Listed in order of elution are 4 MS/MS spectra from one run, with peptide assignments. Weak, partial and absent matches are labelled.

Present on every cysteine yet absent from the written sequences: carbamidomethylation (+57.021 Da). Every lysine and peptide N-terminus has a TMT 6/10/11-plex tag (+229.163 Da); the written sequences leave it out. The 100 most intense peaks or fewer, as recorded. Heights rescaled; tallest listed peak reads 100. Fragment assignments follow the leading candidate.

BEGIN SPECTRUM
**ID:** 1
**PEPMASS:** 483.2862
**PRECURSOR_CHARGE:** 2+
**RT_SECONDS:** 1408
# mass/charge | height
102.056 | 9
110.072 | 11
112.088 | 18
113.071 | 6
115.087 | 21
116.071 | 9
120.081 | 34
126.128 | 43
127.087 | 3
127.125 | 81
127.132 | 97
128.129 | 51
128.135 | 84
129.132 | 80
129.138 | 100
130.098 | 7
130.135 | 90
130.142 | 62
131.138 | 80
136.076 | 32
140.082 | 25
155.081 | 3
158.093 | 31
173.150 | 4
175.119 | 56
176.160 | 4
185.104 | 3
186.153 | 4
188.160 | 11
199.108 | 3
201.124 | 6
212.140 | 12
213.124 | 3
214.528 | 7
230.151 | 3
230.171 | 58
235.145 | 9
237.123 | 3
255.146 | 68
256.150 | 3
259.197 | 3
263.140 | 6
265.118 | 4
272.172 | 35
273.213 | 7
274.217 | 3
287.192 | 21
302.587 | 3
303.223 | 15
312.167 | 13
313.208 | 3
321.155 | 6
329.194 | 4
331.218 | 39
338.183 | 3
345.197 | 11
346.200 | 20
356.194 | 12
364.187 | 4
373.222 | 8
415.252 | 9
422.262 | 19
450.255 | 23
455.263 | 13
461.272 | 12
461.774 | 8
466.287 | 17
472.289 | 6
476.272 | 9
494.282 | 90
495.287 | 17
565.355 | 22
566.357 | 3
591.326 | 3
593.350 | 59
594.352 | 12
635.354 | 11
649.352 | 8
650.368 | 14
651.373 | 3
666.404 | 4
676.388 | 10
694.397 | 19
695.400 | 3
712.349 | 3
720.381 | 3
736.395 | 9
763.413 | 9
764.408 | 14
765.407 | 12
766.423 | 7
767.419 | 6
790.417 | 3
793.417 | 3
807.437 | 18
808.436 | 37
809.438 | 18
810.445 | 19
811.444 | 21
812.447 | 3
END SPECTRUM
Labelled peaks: none made
Interpretation: no peptide assigned

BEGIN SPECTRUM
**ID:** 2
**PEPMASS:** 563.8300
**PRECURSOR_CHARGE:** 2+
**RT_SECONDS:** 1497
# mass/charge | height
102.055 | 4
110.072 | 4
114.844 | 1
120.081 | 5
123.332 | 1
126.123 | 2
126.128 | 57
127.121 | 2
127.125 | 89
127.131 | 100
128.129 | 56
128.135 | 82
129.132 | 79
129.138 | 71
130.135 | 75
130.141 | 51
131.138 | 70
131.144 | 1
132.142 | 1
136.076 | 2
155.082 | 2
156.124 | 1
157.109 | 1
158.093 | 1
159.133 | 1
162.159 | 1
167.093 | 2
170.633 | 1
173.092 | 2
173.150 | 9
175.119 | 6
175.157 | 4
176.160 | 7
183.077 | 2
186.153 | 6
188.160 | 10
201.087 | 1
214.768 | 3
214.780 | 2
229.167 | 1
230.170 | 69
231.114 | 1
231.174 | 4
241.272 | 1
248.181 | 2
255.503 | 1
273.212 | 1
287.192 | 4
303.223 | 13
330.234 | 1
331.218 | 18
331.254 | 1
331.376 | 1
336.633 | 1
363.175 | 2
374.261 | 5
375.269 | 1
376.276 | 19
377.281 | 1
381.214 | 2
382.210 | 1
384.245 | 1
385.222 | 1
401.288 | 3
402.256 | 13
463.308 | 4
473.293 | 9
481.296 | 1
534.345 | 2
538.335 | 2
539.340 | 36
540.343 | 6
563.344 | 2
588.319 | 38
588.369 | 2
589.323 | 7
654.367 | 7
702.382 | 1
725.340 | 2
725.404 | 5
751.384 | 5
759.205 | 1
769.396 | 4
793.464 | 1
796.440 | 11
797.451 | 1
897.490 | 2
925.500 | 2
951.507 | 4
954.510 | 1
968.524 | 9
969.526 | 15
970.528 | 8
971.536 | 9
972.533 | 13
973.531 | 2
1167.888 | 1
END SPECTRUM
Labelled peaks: none made
Interpretation: none found

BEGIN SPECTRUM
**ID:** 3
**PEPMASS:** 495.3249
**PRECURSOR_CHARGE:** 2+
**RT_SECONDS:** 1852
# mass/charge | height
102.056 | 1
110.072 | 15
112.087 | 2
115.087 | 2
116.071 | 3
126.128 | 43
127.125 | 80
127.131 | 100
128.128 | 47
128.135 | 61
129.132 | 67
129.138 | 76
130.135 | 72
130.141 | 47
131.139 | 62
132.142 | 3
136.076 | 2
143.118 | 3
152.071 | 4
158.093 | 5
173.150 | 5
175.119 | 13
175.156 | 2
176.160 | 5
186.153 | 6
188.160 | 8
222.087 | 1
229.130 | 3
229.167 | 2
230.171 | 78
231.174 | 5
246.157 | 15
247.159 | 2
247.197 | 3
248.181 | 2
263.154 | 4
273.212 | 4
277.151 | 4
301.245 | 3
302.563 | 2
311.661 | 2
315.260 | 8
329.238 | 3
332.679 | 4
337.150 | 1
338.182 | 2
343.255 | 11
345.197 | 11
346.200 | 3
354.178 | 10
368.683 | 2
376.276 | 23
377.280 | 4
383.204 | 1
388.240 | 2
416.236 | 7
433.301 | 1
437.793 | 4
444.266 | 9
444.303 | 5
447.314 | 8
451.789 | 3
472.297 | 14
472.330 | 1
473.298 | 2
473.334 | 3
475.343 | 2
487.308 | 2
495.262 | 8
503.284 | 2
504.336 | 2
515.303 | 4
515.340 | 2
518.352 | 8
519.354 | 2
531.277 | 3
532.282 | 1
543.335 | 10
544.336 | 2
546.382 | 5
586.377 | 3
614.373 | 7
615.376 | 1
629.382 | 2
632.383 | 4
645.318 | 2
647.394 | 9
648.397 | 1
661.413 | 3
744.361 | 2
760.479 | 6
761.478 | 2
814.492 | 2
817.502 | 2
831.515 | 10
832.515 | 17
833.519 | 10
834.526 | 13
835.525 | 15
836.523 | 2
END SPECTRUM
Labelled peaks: none made
Interpretation: unassigned

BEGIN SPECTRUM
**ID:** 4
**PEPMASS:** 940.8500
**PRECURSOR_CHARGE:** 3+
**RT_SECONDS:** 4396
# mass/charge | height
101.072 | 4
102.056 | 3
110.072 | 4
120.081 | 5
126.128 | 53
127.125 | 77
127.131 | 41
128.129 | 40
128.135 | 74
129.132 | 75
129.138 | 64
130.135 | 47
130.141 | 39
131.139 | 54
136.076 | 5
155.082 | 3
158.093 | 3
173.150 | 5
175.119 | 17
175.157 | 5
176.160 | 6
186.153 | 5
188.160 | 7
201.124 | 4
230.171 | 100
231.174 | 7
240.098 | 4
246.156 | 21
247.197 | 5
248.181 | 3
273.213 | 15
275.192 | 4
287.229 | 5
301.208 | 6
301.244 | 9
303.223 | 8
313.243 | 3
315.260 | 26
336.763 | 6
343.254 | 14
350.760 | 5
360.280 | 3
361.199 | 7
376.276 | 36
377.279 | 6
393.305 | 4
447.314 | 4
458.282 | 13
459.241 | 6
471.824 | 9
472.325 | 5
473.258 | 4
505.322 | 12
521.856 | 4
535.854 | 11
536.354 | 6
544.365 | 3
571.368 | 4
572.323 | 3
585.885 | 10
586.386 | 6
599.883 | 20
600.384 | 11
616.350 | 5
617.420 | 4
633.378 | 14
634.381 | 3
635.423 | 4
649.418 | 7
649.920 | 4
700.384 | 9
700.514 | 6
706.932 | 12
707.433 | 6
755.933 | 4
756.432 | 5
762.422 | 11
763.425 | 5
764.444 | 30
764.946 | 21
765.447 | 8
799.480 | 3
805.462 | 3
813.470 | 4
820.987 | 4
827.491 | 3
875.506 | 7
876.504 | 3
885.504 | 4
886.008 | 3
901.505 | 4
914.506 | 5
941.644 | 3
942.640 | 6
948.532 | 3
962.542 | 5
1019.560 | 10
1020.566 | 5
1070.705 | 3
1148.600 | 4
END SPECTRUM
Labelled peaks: y1 +K (376.276), y2 +A (447.314), y4 +GL (617.420), b1 +I (343.254), b2 +D (458.282), b3 +L (571.368), b5 +LD (799.480), b6 +D (914.506), y12-18(2+) (901.505), a1 (315.260), imm(E) (102.056), intact tag (230.171), reporter ion (126.128), reporter ion (127.125), reporter ion (127.131), reporter ion (128.129), reporter ion (128.135), reporter ion (129.132), reporter ion (129.138), reporter ion (130.135), reporter ion (130.141), reporter ion (131.139), intact tag+i (231.174), y1+i (377.279)
Interpretation: IDLLDDSCIKNEEAEGLAK
Probability correct: 95%

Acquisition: organism=Mus musculus. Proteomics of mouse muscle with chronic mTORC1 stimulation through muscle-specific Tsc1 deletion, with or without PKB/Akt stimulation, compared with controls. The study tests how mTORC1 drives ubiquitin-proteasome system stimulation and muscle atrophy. Recorded for this sample: material: skeletal muscle. The enzyme used for digestion was trypsin. Measured on Q Exactive HF.